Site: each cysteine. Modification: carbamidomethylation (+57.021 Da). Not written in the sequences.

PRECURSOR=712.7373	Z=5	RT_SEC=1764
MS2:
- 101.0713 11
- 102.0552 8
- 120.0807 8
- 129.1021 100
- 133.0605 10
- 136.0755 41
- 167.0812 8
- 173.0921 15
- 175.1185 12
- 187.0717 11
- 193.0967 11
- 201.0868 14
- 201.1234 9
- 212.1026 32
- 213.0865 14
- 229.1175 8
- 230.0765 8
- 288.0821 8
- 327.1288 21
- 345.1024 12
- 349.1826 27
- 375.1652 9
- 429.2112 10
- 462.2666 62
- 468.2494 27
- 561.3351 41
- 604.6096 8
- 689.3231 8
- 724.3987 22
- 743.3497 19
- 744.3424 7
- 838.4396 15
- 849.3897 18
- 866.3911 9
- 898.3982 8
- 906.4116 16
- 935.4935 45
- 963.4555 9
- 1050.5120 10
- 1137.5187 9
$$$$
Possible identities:
1) GYKPSDEHKTDLNPDNLQGGDDLDPNYVLSSR | 0.90
Mods: none
Elemental formula: C151H231N43O57
Matched intensity: 71%
From protein: Creatine kinase B-type (CKB, P12277)
Species: Homo sapiens
Precursor neutral mass: 3558.650 Da
Peaks accounted for:
| m/z | ion |
|---|---|
| 462.2666 | y4 |
| 935.4935 | y8 |
| 561.3351 | y5 |
| 136.0755 | imm Y |
| 212.1026 | int NP |
| 468.2494 | y8++ |
| 349.1826 | b3 |
| 724.3987 | y6 |
| 327.1288 | int NPD |
| 743.3497 | b13++ |
| 849.3897 | b15++ |
| 906.4116 | b16++ |
| 838.4396 | y7 |
| 213.0865 | int PD |
| 175.1185 | y1 |
| 345.1024 | int GGDD |
| 101.0713 | imm Q |
| 193.0967 | a2 |
| 1050.5120 | y9 |
| 429.2112 | b4-NH3 |
| 375.1652 | int PNY |
| 201.1234 | int LS |
| 604.6096 | b16+++ |
| 102.0552 | imm E |
| 288.0821 | int GDD |
| 230.0765 | int DN |
| 229.1175 | int DL |

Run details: Material from Homo sapiens was analysed. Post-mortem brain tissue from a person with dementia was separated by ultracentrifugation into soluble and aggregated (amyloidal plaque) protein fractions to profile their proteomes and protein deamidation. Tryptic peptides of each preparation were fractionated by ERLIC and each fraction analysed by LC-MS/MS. Sample details: run type: fraction series; material: post-mortem brain tissue; clinical group: dementia; fraction: ERLIC fraction 18. For these spectra the fragmentation method was HCD.